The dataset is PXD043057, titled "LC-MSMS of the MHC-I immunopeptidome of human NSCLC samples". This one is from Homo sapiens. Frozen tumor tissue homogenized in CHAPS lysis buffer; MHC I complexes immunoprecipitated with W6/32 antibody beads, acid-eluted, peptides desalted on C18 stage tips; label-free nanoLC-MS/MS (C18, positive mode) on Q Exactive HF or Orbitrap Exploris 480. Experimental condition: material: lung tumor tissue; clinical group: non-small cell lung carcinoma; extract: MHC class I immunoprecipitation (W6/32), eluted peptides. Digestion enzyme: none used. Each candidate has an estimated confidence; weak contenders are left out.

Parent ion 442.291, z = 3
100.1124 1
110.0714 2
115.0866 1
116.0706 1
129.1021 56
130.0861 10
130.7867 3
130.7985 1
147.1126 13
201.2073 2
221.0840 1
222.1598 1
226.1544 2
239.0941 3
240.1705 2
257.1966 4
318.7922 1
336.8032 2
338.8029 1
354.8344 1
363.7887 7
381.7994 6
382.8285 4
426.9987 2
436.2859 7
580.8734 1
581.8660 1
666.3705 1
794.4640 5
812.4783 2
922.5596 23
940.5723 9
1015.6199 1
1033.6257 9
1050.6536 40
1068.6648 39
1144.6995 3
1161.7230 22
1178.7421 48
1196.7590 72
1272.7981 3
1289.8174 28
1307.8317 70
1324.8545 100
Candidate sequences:
1. KKKKKRFSFK: 0.65
2. KKKKRFSFKK: 0.25
Different peptides fit this precursor.
Assignments for the leading candidate: [(129.1021, "b2++"), (130.0861, "y1-NH3"), (147.1126, "y1"), (240.1705, "b2-NH3"), (257.1966, "b2"), (436.2859, "p-H2O+++"), (580.8734, "b9-H2O++"), (666.3705, "y5-H2O"), (794.4640, "y6-H2O"), (812.4783, "y6"), (922.5596, "y7-H2O"), (940.5723, "y7"), (1050.6536, "y8-H2O"), (1068.6648, "y8"), (1161.7230, "b9-NH3"), (1178.7421, "b9"), (1196.7590, "y9"), (1324.8545, "p")]